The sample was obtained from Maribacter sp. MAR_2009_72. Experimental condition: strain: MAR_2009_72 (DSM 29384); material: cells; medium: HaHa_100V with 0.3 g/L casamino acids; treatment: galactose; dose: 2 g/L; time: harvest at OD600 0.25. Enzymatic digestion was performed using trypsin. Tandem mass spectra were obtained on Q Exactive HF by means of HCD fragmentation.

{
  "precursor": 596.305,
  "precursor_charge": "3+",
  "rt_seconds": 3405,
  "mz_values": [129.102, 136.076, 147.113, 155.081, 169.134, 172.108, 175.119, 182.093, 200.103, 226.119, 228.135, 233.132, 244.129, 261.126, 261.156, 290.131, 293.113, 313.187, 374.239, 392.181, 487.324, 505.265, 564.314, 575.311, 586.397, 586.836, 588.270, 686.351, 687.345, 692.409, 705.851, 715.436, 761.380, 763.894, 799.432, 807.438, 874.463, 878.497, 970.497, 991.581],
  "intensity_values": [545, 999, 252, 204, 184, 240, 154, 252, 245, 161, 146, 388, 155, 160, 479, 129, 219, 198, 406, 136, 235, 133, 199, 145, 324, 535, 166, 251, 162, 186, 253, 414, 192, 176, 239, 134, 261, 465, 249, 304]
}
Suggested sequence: M(+15.99)LVQESIYDKFIER
Reliability: 0.90
Also possible: nothing close
Modifications: oxidation on M1
Elemental formula: C80H127N19O25S
Calculated mass: 1785.8971 Da
Intensity explained: 28%
Bonds covered: 6 of 13
Precursor neutral mass: 1785.893 Da
Peak annotations: 136.076: immonium Y, 175.119: y(1), 233.132: a(2), 261.126: b(2), 392.181: IYD internal, 564.314: y(4), 692.409: y(5), 705.851: y(11)-NH3++, 763.894: y(12)++, 807.438: y(6), 970.497: y(7)